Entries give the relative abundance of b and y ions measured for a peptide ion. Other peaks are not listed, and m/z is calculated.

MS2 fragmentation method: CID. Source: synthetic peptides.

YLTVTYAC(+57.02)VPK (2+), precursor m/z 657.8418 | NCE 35
244.166: 180 (y2+); 277.155: 230 (b2+); 343.234: 80 (y3+); 378.202: 170 (b3+); 419.710: 10 (y7++)
477.271: 80 (b4+); 503.265: 180 (y4+); 519.768: 110 (y9++); 574.302: 280 (y5+); 576.310: 20 (y10++)
578.318: 110 (b5+); 737.365: 480 (y6+); 741.382: 50 (b6+); 812.419: 50 (b7+); 838.413: 999 (y7+)
937.481: 310 (y8+); 972.450: 40 (b8+); 1038.529: 869 (y9+); 1071.518: 150 (b9+); 1151.613: 20 (y10+)
1168.571: 60 (b10+)

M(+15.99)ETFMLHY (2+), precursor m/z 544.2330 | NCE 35
182.081: 679 (y1+); 277.085: 346 (b2+); 319.140: 307 (y2+); 355.670: 26 (y5++); 378.133: 154 (b3+)
406.194: 26 (y6++); 432.224: 359 (y3+); 453.696: 999 (b7++); 470.715: 38 (y7++); 525.201: 115 (b4+)
563.265: 295 (y4+); 656.242: 64 (b5+); 710.333: 397 (y5+); 769.326: 115 (b6+); 811.381: 615 (y6+)
906.385: 794 (b7+); 940.423: 38 (y7+)

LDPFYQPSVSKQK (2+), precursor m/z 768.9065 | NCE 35
490.298: 20 (y4+); 532.790: 20 (y9++); 636.303: 30 (b5+); 654.851: 999 (y11++); 712.364: 20 (y12++)
773.452: 60 (y7+); 901.510: 30 (y8+); 1064.573: 40 (y9+)

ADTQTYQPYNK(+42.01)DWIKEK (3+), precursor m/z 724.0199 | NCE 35
288.119: 30 (b3+); 404.250: 10 (y3+); 416.178: 20 (b4+); 494.777: 10 (y7++); 517.334: 70 (y4+)
551.798: 20 (y8++); 680.289: 70 (b6+); 681.856: 200 (y10++); 703.414: 50 (y5+); 745.886: 120 (y11++)
808.347: 40 (b7+); 818.441: 20 (y6+); 827.363: 719 (b13++); 877.941: 999 (y13++); 941.970: 250 (y14++)
947.952: 10 (b15++); 992.494: 160 (y15++); 1012.473: 10 (b16++); 1050.008: 10 (y16++)

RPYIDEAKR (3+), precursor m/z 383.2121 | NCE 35
175.119: 530 (y1+); 187.629: 836 (y3++); 209.116: 61 (b3++); 252.150: 326 (y4++); 254.161: 550 (b2+)
265.658: 20 (b4++); 303.214: 449 (y2+); 309.664: 326 (y5++); 323.171: 61 (b5++); 366.206: 163 (y6++)
374.251: 836 (y3+); 417.224: 999 (b3+); 423.211: 41 (b7++); 447.738: 326 (y7++); 487.259: 245 (b8++)
496.264: 387 (y8++); 503.294: 469 (y4+); 530.309: 449 (b4+); 618.321: 612 (y5+); 645.336: 999 (b5+)
731.405: 41 (y6+); 774.378: 387 (b6+); 845.415: 41 (b7+)